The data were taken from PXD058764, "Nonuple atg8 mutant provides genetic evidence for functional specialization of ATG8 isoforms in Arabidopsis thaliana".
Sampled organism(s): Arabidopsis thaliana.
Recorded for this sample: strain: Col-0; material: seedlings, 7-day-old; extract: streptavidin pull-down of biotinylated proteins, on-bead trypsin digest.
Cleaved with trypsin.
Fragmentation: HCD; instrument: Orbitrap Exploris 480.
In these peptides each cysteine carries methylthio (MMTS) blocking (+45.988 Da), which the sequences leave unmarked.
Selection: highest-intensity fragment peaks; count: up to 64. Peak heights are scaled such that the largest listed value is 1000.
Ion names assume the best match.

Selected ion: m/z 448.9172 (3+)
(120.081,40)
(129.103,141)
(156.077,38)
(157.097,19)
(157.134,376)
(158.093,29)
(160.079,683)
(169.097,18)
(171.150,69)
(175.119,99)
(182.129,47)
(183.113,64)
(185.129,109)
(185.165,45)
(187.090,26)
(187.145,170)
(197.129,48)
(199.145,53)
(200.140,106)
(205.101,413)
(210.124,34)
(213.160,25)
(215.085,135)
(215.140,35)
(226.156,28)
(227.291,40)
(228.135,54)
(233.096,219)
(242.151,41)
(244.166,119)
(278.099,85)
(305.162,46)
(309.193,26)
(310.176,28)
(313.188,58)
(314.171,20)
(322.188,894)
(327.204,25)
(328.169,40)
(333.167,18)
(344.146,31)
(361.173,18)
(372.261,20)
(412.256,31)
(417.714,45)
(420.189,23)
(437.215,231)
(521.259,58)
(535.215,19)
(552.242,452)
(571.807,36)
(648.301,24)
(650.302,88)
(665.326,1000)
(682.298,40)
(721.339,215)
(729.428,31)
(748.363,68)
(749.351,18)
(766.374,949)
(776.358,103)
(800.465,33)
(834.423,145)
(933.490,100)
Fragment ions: 244.17 y2; 372.26 y3; 521.26 y4; 650.30 y5; 721.34 y6; 361.17 y6^2+; 834.42 y7; 417.71 y7^2+; 933.49 y8; 185.13 b2; 313.19 b3; 412.26 b4; 129.10 y1-H2O; 226.16 y2-H2O; 571.81 y10-H2O^2+; 157.13 a2
ID: ALQVVLAECKPK 0.99
Modified residues: only the fixed ones
Elemental formula: C59H105N15O16S2
Calculated mass: 1343.7305 Da
Error: -0.6 ppm
Intensity explained: 19%
Bond coverage: 9 of 11
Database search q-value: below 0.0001
Source protein: ERBB-3 BINDING PROTEIN 1 (EBP1, Q96327)
Species: Arabidopsis thaliana
Precursor neutral mass: 1343.730 Da